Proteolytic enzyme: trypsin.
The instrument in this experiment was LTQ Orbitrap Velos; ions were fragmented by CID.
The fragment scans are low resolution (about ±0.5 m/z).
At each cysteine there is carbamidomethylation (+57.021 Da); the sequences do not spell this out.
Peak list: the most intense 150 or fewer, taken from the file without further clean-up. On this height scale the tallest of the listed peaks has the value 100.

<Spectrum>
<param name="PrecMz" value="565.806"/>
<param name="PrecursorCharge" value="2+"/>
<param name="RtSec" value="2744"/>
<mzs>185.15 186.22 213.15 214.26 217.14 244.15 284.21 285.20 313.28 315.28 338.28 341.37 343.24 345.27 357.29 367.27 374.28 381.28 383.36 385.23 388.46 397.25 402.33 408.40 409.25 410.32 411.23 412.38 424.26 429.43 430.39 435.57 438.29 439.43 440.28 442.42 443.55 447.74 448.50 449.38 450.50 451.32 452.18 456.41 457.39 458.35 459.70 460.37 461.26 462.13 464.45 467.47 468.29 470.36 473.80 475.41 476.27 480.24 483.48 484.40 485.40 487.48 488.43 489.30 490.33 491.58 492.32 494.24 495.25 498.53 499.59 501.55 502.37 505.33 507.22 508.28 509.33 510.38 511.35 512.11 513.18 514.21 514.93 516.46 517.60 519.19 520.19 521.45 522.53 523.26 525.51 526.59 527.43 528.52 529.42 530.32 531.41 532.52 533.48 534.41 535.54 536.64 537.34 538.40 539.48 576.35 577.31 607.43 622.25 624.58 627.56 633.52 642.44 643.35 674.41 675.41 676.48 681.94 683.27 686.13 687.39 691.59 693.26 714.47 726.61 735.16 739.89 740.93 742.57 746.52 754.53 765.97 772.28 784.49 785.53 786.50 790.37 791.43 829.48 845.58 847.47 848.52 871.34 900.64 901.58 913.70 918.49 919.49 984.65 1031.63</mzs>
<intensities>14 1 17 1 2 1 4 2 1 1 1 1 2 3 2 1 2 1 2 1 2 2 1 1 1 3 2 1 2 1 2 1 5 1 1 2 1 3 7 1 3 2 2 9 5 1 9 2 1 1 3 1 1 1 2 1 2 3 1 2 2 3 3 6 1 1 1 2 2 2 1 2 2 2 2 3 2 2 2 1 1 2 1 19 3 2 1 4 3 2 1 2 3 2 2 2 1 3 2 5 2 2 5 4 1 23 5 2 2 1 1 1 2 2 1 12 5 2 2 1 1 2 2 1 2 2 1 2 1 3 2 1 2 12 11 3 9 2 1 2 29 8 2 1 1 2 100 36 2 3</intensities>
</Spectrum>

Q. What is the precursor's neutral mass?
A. Neutral mass: 1129.597 Da; formula: (m/z − 1.00728) × 2.

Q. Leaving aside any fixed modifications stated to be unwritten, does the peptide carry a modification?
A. No, nothing to report.

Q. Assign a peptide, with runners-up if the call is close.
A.
#1 VLAGDVSDNIK: 0.99

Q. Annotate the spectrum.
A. 185.15: a2, 213.15: b2, 284.21: b3, 357.29: y3-NH3, 438.29: b5-H2O, 439.43: b5-H2O isotope, 456.41: b5, 459.70: y9^2, 489.30: y4, 490.33: y4 isotope, 516.46: y10^2, 537.34: b6-H2O, 576.35: y5, 577.31: y5 isotope, 675.41: y6, 676.48: y6 isotope, 790.37: y7, 791.43: y7 isotope, 847.47: y8, 848.52: y8 isotope, 918.49: y9, 919.49: y9 isotope, 1031.63: y10